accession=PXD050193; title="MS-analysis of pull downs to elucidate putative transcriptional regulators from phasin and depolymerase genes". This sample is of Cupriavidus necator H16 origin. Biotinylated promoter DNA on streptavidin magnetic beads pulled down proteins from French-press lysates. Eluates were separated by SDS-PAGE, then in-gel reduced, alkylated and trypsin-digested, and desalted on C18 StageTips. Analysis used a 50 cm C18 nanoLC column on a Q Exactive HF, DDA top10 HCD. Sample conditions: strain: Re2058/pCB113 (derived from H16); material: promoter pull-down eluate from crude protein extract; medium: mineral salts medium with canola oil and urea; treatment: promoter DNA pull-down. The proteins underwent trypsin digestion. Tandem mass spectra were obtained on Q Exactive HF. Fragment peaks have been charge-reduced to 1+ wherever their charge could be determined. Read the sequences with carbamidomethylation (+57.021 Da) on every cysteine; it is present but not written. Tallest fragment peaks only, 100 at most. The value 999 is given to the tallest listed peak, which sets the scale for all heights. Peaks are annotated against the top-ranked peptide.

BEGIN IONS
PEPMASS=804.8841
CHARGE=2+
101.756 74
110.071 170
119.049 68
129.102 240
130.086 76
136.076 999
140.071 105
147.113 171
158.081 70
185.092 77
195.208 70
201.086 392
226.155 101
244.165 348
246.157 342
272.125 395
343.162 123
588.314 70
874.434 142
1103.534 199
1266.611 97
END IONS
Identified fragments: [(246.16, "y2"), (588.31, "y6"), (874.43, "y9"), (1103.53, "y11"), (1266.61, "y12"), (201.09, "b2"), (272.13, "b3"), (343.16, "b4"), (136.08, "immonium Y")]
Best candidate: AEAAYTQASQGLGDAR
Confidence: 0.90
Modified residues: none
Molecular formula: C66H105N21O26
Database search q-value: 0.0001
From protein: Chromosome partition protein Smc (smc, Q0KA09)
Position in protein: 690-705
Species: Cupriavidus necator
Precursor neutral mass: 1607.754 Da
Residues whose order the peaks leave open: A1-E2, T6-Q7, A8-Q10, G11-D14, A15-R16